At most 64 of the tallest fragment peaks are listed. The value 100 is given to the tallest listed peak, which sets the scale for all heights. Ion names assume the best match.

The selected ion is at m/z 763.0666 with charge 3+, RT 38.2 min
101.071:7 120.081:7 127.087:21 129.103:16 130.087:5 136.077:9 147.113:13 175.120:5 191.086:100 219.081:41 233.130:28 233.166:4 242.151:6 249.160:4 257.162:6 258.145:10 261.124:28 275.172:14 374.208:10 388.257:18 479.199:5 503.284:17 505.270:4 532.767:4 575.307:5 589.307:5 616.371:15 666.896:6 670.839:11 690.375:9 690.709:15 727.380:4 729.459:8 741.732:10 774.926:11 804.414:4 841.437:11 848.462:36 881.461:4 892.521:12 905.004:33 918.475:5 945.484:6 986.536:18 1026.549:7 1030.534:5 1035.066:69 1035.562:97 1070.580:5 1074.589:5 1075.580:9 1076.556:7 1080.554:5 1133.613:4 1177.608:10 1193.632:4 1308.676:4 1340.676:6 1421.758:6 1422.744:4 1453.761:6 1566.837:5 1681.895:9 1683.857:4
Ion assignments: {"y1": 147.113, "y2": 275.172, "y3": 388.257, "y4": 503.284, "y5": 616.371, "y6": 729.459, "y7": 892.521, "y11^2": 666.896, "y13^2": 774.926, "y14^2": 848.462, "y15^2": 905.004, "y16^2": 986.536, "y17^2": 1035.066, "y17^3": 690.375, "y18^2": 1070.580, "b2": 219.081, "b4": 479.199, "y1-18": 129.103, "y1-17": 130.087, "y2-18": 257.162, "y2-17": 258.145, "y17-17^2": 1026.549, "a2": 191.086, "precursor-64^3": 741.732, "internal PY-28": 233.130, "internal LQ": 242.151, "internal PY": 261.124, "internal PYI": 374.208, "internal YIID": 505.270, "imm(Q)": 101.071, "imm(F)": 120.081, "imm(Y)": 136.077, "y17^3 isotope": 690.709, "y17^2 isotope": 1035.562}
Rank 1: M[Oxidation]APYIFTDRNGIYIIDLQK - 99%
Precursor mass error: +2.7 ppm
Bond coverage: 14 of 18
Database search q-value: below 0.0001
Precursor neutral mass: 2286.178 Da
Order taken from the database: T7-D8, R9-I12

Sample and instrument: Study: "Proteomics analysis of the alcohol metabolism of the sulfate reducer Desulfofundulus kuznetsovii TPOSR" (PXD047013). organism=Desulfofundulus sp. TPOSR. Protease used: trypsin. The measurements used Orbitrap Exploris 480 as the mass spectrometer and HCD for fragmentation.